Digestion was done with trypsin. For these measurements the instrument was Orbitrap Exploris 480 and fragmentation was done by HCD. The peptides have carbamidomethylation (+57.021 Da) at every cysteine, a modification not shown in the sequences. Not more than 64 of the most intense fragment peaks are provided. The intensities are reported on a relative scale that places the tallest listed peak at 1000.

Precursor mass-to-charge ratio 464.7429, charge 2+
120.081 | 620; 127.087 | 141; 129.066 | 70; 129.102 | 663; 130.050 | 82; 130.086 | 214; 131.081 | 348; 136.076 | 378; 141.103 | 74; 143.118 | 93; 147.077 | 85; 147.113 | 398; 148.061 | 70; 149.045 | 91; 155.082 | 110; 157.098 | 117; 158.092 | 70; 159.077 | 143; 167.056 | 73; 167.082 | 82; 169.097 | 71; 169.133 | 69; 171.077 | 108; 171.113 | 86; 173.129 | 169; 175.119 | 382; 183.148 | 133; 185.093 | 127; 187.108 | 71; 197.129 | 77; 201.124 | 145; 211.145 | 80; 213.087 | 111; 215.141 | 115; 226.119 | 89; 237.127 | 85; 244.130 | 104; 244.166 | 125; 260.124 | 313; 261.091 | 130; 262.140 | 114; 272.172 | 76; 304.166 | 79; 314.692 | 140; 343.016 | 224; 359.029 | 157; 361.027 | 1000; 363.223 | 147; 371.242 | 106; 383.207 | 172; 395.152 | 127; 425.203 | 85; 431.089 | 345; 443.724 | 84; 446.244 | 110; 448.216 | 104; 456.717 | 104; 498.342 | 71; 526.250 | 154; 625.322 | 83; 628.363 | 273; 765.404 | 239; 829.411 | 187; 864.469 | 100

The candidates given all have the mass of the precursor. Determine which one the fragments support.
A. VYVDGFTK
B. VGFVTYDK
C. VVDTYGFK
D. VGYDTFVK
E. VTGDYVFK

Answer: B
The b and y ions that match come to 2 for A, 8 for B, 2 for C, 3 for D and 3 for E.

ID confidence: confident, 99%
Peak identities: 120.081 [Imm-F], 129.102 [a2+], 130.086 [y1-NH3+], 136.076 [Imm-Y], 147.113 [y1+], 157.098 [b2+], 244.130 [y2-H2O+], 262.140 [y2+], 304.166 [b3+], 425.203 [y3+], 526.250 [y4+], 625.322 [y5+], 829.411 [y7+]